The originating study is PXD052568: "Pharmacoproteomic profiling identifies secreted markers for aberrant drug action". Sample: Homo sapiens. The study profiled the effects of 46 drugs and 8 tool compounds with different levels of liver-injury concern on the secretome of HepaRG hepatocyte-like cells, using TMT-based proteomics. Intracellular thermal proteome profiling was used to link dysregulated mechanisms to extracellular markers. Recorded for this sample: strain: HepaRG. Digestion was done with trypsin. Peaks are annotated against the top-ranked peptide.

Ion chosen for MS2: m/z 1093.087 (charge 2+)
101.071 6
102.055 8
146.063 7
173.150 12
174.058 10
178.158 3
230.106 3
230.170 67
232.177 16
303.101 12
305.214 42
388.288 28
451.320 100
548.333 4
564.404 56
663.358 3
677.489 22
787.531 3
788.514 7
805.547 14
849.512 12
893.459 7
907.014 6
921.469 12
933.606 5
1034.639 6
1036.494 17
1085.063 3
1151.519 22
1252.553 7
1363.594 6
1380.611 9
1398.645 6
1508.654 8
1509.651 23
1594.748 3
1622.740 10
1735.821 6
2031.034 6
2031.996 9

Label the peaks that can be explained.
  451.320 y1+ +K[TMTpro]
  564.404 y2+ +L
  677.489 y3+ +I
  805.547 y4+ +Q
  933.606 y5+ +Q
  174.058 b1+ +[Acetyl]-M
  303.101 b2+ +E
  921.469 b5+ +ADK[TMTpro]
  1036.494 b6+ +D
  1151.519 b7+ +D
  787.531 y4-H2O+
  788.514 y4-NH3+
  1363.594 b9-NH3+
  146.063 a1+
  548.333 int(DK[TMTpro])
  101.071 imm. Q
  102.055 imm. E
  305.214 cleaved tag

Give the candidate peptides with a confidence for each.
[Acetyl]-MEADK[TMTpro]DDTQQILK[TMTpro]
Confidence: 0.99
Alternatives: nothing close

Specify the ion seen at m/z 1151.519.
m/z 1151.519 is assigned as b7+, that is, the first 7 residues (MEADKDD), charge 1+.